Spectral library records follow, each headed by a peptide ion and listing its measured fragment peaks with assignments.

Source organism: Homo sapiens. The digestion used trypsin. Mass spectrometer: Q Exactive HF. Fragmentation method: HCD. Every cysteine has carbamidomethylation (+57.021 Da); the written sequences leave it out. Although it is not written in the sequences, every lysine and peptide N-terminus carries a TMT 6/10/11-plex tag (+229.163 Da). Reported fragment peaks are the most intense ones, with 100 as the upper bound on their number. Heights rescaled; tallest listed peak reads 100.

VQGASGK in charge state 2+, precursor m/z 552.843
110.072	2	?
173.150	4	?
175.119	1	?
175.156	3	?
176.160	6	?
186.088	1	internal-QG
186.153	4	?
188.160	8	?
209.267	2	?
229.167	2	?
229.187	1	?
230.170	100	cleaved tag
230.175	2	?
247.197	2	?
248.181	2	?
257.124	1	internal-QGA
273.212	2	?
301.244	29	a1
303.223	3	?
313.244	1	?
328.254	1	?
329.239	27	b1
330.270	2	?
331.217	1	?
346.265	2	?
376.276	10	y1
429.302	3	a2
431.281	1	?
433.297	13	y2
457.297	16	b2
459.276	3	?
473.329	2	?
486.323	1	a3
491.261	1	?
502.318	3	y3-H2O
514.319	10	b3
520.329	16	y3
530.314	3	?
542.350	2	?
557.361	6	a4
585.356	10	b4
591.367	6	y4
601.291	1	?
602.292	2	?
604.303	2	?
644.393	3	a5
648.388	22	y5
672.388	7	b5
729.409	3	b6
746.437	1	?
747.420	5	?
758.436	5	y6-H2O
759.419	11	y6-NH3
776.446	16	y6
790.421	1	?
875.515	9	?
917.526	1	?
929.527	3	?
930.524	3	?
932.536	2	?
946.552	18	?
947.551	30	?
949.561	19	?
Reliability: 0.99